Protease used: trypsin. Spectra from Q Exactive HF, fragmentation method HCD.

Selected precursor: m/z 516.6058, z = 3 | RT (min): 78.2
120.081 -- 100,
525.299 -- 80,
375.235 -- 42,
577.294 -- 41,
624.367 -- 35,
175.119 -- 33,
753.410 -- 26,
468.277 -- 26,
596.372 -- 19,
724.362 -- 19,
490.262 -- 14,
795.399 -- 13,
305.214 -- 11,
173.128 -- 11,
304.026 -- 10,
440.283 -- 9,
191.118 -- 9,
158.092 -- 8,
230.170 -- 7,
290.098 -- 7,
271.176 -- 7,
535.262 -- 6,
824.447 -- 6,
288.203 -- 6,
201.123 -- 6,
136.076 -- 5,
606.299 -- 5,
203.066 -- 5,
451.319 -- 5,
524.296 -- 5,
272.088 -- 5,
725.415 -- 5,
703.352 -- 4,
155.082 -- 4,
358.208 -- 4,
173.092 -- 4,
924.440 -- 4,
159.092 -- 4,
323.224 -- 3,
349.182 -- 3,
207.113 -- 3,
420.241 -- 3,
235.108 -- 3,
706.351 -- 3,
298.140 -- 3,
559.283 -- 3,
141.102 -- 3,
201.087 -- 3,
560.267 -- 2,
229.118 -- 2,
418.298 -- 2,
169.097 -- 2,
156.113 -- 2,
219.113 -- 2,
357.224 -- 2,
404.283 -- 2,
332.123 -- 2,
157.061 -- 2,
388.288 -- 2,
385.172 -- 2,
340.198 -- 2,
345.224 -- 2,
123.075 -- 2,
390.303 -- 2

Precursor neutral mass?
1546.796 Da, calculated as (m/z − 1.00728) × 3.

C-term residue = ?
Arginine, symbol R.

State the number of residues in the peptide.
The peptide has 11 residues.

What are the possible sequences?
[+304.2071]-YGVEAFSDSLR [very strong]

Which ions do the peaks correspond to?
175.12 y1 +R, 288.20 y2 +L, 375.24 y3 +S, 490.26 y4 +D, 577.29 y5 +S, 724.36 y6 +F, 795.40 y7 +A, 924.44 y8 +E, 468.28 b1 +[+304.2071]-Y, 525.30 b2 +G, 624.37 b3 +V, 753.41 b4 +E, 824.45 b5 +A, 158.09 y1-17, 271.18 y2-17, 357.22 y3-18, 358.21 y3-17, 559.28 y5-18, 560.27 y5-17, 706.35 y6-18, 440.28 a1, 596.37 a3, 725.42 a4, 173.09 internal EA-28, 173.13 internal SL-28, 191.12 internal AF-28, 201.09 internal EA, 201.12 internal SL, 203.07 internal SD, 207.11 internal FS-28, 219.11 internal AF, 229.12 internal VE, 235.11 internal FS, 272.09 internal SDS-18, 290.10 internal SDS, 120.08 immonium F, 136.08 immonium Y, 305.21 tag ion

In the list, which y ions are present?
y1, y2, y3, y4, y5, y6, y7 and y8.

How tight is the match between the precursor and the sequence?
Error in ppm: +0.2 (calculated m/z 516.6057).